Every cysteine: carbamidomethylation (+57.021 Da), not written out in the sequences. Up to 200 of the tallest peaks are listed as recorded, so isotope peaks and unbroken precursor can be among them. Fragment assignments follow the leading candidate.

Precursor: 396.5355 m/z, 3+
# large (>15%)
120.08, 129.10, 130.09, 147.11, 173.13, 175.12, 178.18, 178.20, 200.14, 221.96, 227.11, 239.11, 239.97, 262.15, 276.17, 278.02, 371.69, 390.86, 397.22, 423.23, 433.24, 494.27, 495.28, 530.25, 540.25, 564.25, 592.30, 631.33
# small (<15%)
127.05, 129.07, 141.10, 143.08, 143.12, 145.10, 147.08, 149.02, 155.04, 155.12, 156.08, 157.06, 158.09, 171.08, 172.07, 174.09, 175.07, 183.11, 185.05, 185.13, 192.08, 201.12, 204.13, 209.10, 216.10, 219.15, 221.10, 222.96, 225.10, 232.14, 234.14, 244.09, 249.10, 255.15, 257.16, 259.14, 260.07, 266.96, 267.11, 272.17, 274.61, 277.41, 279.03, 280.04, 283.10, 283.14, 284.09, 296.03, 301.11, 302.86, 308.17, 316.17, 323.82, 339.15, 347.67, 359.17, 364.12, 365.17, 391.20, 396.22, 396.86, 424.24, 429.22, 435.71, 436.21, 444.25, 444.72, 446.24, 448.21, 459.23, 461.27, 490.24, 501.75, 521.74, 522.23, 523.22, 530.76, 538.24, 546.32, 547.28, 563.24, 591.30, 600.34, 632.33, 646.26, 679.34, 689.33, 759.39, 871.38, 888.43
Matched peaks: 175.12 = y1 +R | 276.17 = y2 +T | 423.23 = y3 +F | 494.27 = y4 +A | 631.33 = y5 +H | 316.17 = y5++ | 759.39 = y6 +Q | 888.43 = y7 +E | 444.72 = y7++ | 501.75 = y8++ +N | 530.25 = y9++ +G | 429.22 = b4 | 347.67 = b6++ +QH | 158.09 = y1-NH3 | 259.14 = y2-NH3 | 371.69 = y6-NH3++ | 435.71 = y7-H2O++ | 436.21 = y7-NH3++ | 521.74 = y9-NH3++ | 283.14 = b3-NH3 | 540.25 = b5-NH3 | 339.15 = b6-NH3++ | 272.17 = a3 | 390.86 = parent-NH3+++ | 283.10 = GNE-H2O internal | 301.11 = GNE internal | 120.08 = immonium F | 391.20 = parent-NH3+++ isotope | 424.24 = y3 isotope | 495.28 = y4 isotope | 530.76 = y9++ isotope | 632.33 = y5 isotope
Interpretation: KGNEQHAFTR
Confidence: 0.99
Modifications: none | Theoretical neutral mass: 1186.5843 Da | Error: +0.3 ppm | Matched intensity: 38% | Bond coverage: 9 of 9 | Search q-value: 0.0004 | Residues whose order the peaks leave open: none

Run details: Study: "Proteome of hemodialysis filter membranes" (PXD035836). Derived from Homo sapiens. The sample: material: hemodialysis membrane eluate; clinical group: end stage renal disease; treatment: hemodialysis; extract: chaotropic buffer elution; method: Orbitrap Fusion Lumos. The digesting enzyme was trypsin. Fragmented by HCD.